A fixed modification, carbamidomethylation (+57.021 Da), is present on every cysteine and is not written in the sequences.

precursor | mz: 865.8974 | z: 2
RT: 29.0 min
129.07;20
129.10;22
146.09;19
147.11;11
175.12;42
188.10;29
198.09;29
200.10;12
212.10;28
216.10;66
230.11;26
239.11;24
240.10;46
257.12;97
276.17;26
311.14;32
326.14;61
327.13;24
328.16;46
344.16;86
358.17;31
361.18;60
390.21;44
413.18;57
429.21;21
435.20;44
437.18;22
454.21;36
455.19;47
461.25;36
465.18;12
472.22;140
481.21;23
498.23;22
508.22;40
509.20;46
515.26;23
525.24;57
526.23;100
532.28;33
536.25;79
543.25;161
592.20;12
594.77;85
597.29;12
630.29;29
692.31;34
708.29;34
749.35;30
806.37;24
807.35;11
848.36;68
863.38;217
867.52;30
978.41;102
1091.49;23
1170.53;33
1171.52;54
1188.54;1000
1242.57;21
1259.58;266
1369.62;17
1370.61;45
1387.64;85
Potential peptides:
* NTQQAPLDGNCAANTR (confidence 99%)
Mods: only the fixed ones | Chemical formula: C67H111N25O27S | Precursor mass error: +0.0 ppm | Share of listed intensity explained: 81% | Cleavages seen: 14 of 15 | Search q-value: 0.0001 | Order taken from the database: N1-T2
Fragment assignments: 175.12 is y1, 188.10 is a2, 198.09 is b2-H2O, 200.10 is int. QA, 212.10 is int. TQ-H2O, 216.10 is b2, 230.11 is int. TQ, 257.12 is int. QQ, 276.17 is y2, 326.14 is b3-H2O, 327.13 is b3-NH3, 328.16 is int. QQA, 344.16 is b3, 358.17 is int. TQQ, 390.21 is y3, 429.21 is int. TQQA, 454.21 is b4-H2O, 455.19 is b4-NH3, 461.25 is y4, 472.22 is b4, 515.26 is y5-NH3, 525.24 is b5-H2O, 526.23 is b5-NH3, 532.28 is y5, 543.25 is b5, 594.77 is y11^2+, 630.29 is y12^2+, 692.31 is y6, 749.35 is y14-H2O^2+, 806.37 is y7, 863.38 is y8, 978.41 is y9, 1091.49 is y10, 1170.53 is y11-H2O, 1171.52 is y11-NH3, 1188.54 is y11, 1259.58 is y12, 1369.62 is y13-H2O, 1370.61 is y13-NH3, 1387.64 is y13

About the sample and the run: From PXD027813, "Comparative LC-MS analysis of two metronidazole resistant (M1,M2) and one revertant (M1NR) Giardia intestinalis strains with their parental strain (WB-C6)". The sample was obtained from Giardia lamblia ATCC 50803. Sample details: material: trophozoite cells; medium: TYI-S-33; strain: WB-C6; genotype: parental, metronidazole sensitive. Peptides were generated by digestion with trypsin. Instrument and fragmentation method: Q Exactive Plus, HCD.